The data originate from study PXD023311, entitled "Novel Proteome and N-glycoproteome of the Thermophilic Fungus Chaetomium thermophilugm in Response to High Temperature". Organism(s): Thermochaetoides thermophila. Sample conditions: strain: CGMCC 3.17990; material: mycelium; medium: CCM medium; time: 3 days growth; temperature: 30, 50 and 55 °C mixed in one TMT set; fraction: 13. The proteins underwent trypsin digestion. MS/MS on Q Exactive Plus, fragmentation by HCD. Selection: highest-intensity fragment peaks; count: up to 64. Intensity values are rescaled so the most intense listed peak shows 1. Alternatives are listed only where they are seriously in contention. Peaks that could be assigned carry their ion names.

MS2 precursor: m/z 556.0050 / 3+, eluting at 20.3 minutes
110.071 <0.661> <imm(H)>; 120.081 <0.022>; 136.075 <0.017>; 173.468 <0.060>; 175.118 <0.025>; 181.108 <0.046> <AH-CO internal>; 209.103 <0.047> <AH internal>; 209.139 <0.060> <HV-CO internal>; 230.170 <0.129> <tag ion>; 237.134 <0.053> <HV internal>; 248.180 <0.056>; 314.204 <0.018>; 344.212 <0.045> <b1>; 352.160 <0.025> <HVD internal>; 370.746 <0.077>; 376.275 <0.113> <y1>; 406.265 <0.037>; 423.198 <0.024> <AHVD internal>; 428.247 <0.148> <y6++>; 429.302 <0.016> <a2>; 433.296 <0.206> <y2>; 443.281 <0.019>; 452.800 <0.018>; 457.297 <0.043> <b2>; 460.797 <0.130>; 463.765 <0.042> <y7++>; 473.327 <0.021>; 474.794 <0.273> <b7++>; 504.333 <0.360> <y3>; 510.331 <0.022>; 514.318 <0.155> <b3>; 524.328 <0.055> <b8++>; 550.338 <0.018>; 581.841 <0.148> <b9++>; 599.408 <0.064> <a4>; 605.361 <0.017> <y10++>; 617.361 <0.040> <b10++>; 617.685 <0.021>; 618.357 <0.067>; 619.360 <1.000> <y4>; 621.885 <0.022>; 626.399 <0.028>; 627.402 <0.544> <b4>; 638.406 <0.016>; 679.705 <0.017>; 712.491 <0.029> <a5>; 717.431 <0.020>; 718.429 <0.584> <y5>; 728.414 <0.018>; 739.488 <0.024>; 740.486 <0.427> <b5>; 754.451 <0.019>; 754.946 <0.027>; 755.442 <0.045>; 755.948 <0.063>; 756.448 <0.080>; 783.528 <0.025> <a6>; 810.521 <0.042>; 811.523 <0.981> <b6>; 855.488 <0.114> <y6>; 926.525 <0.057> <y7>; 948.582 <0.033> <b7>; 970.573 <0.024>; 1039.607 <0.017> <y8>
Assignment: (tmt)-NIGIIAHVDAGK(tmt)
Reliability: 99%
Mass error: -2.9 ppm
Bond coverage: 11 of 11
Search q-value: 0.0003
Protein: Tr-type G domain-containing protein (CTHT_0037850, G0S877)
Location: 53-64
Taxon: Chaetomium thermophilum
Residues whose order the peaks leave open: none